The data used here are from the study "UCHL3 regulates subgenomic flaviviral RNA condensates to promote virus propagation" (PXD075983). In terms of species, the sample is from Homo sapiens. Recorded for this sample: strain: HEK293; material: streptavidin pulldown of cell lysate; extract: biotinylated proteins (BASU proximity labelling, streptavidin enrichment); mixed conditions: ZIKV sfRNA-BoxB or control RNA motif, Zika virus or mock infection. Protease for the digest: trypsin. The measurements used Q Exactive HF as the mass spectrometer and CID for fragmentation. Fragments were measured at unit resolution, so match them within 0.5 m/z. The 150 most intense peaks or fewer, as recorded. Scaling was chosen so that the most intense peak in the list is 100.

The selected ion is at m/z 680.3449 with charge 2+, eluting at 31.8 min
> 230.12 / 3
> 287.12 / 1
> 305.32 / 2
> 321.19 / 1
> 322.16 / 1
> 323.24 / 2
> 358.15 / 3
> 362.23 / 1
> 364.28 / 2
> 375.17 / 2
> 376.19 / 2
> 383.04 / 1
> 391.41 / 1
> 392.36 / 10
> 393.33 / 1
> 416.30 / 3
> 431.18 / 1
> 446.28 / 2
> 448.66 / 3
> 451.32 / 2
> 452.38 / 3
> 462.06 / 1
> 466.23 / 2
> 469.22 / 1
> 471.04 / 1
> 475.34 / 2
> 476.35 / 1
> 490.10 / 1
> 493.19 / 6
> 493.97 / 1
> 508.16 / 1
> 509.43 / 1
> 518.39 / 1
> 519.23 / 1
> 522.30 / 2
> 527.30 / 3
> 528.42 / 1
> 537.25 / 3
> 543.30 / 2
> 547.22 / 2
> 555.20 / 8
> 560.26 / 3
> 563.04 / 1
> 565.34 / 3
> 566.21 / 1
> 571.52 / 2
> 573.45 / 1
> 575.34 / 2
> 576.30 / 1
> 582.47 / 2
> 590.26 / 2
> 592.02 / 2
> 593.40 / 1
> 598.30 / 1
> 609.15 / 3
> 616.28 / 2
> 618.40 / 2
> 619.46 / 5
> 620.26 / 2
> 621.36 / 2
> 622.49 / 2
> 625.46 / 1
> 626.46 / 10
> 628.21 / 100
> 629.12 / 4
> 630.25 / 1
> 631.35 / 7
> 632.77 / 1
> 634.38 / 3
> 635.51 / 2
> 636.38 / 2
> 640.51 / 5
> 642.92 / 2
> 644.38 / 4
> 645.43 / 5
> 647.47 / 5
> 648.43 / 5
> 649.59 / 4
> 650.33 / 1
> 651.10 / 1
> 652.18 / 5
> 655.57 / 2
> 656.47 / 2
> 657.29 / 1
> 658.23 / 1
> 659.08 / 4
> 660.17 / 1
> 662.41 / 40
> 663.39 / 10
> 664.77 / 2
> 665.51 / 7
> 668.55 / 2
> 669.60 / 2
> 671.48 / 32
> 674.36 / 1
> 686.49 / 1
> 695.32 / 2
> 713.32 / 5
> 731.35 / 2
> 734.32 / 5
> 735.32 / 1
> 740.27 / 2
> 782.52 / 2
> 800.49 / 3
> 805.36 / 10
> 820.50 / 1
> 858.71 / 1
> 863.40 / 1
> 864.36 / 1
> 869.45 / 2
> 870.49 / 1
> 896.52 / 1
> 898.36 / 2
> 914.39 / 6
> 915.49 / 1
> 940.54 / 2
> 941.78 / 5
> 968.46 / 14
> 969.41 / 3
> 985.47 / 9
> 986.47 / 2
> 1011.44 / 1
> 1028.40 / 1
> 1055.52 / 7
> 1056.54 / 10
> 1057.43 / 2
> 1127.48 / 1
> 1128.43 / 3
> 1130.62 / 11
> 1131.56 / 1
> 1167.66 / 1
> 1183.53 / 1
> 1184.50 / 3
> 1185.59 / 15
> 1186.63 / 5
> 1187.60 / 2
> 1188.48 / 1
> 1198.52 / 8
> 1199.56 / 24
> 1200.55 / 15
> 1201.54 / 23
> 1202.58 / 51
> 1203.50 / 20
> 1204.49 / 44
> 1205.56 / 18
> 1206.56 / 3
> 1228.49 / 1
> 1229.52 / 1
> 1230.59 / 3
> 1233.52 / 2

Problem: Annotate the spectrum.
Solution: 375.17 [y3] | 446.28 [y4] | 560.26 [y5] | 734.32 [y7] | 805.36 [y8] | 968.46 [y9] | 392.36 [b1] | 555.20 [b2] | 626.46 [b3] | 713.32 [b4] | 800.49 [b5] | 914.39 [b6] | 985.47 [b7] | 1056.54 [b8] | 1185.59 [b9] | 358.15 [y3-NH3] | 543.30 [y5-NH3] | 537.25 [b2-H2O] | 527.30 [a2] | 671.48 [prec-H2O 2+] | 393.33 [b1 isotope] | 735.32 [y7 isotope] | 915.49 [b6 isotope] | 969.41 [y9 isotope] | 986.47 [b7 isotope] | 1057.43 [b8 isotope] | 1186.63 [b9 isotope]

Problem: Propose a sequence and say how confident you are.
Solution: {"(tmtpro)-SYASSNAAER": 0.99}

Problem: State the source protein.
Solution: Neurogenic locus notch homolog protein 2 (NOTCH2, Q04721), residues 2391 to 2400.

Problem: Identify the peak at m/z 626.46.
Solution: The peak at m/z 626.46 belongs to b3, i.e. the first 3 residues (SYA), charge 1+.

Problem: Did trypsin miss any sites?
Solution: No missed cleavages.